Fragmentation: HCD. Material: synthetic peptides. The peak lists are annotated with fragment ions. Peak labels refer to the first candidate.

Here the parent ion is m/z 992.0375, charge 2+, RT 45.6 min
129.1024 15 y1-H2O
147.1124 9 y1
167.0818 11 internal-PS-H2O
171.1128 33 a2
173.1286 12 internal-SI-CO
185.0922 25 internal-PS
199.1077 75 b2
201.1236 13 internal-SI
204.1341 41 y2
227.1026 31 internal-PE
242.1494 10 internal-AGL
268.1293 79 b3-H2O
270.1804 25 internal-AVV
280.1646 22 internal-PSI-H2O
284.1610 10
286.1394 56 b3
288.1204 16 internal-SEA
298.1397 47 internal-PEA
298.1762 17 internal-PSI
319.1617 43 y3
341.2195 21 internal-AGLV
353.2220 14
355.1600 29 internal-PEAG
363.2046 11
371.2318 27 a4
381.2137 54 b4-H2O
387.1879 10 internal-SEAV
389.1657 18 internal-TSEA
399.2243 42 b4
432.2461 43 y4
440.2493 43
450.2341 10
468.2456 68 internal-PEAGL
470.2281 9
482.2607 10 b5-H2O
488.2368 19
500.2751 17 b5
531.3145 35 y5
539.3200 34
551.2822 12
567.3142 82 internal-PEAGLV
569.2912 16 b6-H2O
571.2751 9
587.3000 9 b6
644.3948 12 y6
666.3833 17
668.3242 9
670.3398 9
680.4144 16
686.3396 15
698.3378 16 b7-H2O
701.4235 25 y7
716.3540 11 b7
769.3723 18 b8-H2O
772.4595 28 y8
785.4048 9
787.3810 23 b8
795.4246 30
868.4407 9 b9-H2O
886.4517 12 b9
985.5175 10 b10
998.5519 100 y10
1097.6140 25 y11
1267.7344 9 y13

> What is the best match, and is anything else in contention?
{"TPSITSEAVVPEAGLVIDGK": "99%"}

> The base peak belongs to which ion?
m/z 998.5519: y10, the last 10 residues (PEAGLVIDGK), charge 1+.

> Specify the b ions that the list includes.
b2, b3, b4, b5, b6, b7, b8, b9 and b10.

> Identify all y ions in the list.
y1, y2, y3, y4, y5, y6, y7, y8, y10, y11 and y13.

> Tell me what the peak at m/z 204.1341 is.
At m/z 204.1341: y2, corresponding to the last 2 residues (GK), charge 1+.